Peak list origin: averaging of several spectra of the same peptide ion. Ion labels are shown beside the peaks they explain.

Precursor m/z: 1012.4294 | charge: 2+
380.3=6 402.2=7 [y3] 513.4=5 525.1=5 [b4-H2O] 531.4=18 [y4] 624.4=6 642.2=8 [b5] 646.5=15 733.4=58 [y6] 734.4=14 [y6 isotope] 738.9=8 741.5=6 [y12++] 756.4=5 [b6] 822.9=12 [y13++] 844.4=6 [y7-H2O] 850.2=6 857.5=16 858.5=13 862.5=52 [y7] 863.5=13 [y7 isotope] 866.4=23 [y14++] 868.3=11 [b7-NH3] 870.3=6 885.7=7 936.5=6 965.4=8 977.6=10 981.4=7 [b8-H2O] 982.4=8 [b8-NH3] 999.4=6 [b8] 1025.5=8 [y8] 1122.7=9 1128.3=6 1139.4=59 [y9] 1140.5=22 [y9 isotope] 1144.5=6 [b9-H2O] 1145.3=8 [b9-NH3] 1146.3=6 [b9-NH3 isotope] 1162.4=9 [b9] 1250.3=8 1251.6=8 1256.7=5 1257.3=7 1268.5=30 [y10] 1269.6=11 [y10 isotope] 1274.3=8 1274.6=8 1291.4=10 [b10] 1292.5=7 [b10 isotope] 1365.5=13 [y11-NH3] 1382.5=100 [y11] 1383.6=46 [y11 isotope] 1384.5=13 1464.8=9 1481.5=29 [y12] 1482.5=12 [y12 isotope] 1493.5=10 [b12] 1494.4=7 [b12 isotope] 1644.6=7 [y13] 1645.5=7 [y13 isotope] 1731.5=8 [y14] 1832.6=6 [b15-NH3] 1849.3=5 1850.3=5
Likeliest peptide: YESYVNENYESDENLR, probability 0.99
Order not fixed by the main ion series: Y1-E2, S11-D12, N14-R16

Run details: The analysed material came from Schizosaccharomyces pombe. The technique used to fragment the peptides was CID. Fragment masses are of low resolution, good to about 0.5 m/z.